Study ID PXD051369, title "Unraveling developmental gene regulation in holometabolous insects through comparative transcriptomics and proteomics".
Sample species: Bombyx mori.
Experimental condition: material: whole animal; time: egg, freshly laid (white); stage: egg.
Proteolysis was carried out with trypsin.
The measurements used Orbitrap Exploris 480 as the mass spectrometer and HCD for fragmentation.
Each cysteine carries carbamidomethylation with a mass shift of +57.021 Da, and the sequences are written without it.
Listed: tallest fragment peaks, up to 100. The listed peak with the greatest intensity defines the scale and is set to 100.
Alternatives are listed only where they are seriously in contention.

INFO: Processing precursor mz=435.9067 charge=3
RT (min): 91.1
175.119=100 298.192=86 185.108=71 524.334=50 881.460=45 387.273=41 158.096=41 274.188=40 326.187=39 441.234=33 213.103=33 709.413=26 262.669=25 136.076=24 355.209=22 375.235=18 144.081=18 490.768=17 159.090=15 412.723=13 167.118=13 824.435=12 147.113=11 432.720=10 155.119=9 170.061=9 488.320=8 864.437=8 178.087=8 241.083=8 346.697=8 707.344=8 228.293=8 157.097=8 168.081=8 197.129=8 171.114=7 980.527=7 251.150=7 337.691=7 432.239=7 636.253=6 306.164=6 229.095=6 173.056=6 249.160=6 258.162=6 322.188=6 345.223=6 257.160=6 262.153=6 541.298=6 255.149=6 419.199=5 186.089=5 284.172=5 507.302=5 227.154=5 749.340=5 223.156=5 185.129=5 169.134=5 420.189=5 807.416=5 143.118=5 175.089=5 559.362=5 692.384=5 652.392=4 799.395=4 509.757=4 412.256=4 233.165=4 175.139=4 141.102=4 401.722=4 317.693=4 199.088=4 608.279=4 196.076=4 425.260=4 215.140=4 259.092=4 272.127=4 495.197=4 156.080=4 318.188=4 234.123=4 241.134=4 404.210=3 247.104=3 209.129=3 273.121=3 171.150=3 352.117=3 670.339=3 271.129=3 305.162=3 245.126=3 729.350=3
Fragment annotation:
- int. VG, 157.097
- imm W, 159.090
- y1, 175.119
- int. HI-CO, 223.156
- int. GNG, 229.095
- int. HI, 251.150
- y2-NH3, 257.160
- y4^2, 262.669
- y2, 274.188
- a2, 298.192
- y5-H2O^2, 318.188
- b2, 326.187
- y6-H2O^2, 346.697
- y3, 387.273
- y7-NH3^2, 404.210
- y7^2, 412.723
- b3, 425.260
- y8-NH3^2, 432.720
- y8^2, 441.234
- y9^2, 490.768
- y4-NH3, 507.302
- y4, 524.334
- y6-H2O, 692.384
- y7-NH3, 807.416
- y7, 824.435
- y8-NH3, 864.437
- y8, 881.460
- y9, 980.527
Candidate: [+26.0157]-LWVGNGEHIVR
Reliability: highly likely
Intensity explained: 51% | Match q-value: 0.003 | Protein's organism: Bombyx mori | Measured neutral mass: 1304.698 Da | Residues the ladder does not order: L1-W2, N5-E7